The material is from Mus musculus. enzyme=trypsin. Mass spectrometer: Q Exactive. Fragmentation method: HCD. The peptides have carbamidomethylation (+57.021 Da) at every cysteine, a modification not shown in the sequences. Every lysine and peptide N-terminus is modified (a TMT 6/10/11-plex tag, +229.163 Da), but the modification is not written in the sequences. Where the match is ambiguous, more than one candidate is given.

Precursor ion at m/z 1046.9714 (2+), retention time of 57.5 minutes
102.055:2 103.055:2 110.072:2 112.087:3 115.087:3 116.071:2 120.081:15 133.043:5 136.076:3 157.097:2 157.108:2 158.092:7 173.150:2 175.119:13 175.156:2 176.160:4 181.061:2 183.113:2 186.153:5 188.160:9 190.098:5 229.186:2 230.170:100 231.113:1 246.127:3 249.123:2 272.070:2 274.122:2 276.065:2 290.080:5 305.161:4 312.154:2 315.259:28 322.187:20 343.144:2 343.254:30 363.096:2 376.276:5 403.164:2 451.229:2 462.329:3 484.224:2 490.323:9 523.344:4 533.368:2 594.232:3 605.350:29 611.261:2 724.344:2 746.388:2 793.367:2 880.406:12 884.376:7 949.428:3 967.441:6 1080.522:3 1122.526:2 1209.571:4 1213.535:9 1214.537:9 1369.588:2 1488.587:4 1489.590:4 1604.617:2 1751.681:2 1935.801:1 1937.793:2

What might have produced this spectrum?
IFDCDSLECLCEFR
Estimated probability: 99%

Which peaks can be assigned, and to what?
102.055 (immonium E), 112.087 (immonium R-NH3), 120.081 (immonium F), 133.043 (immonium C(cam)), 157.108 (y1-H2O), 158.092 (y1-NH3), 175.119 (y1), 230.170 (tag ion), 246.127 (int. CL-CO), 272.070 (int. EC-H2O), 274.122 (int. CL), 276.065 (int. DC), 290.080 (int. EC), 305.161 (y2-NH3), 315.259 (a1), 322.187 (y2), 343.254 (b1), 363.096 (int. CDS), 403.164 (int. LEC), 451.229 (y3), 462.329 (a2), 490.323 (b2), 594.232 (y4-NH3), 605.350 (b3), 611.261 (y4), 724.344 (y5), 880.406 (b5), 884.376 (y6), 949.428 (b6-H2O), 967.441 (b6), 1080.522 (b7), 1209.571 (b8), 1213.535 (y9), 1214.537 (y9 isotope), 1369.588 (b9), 1488.587 (y11), 1489.590 (y11 isotope)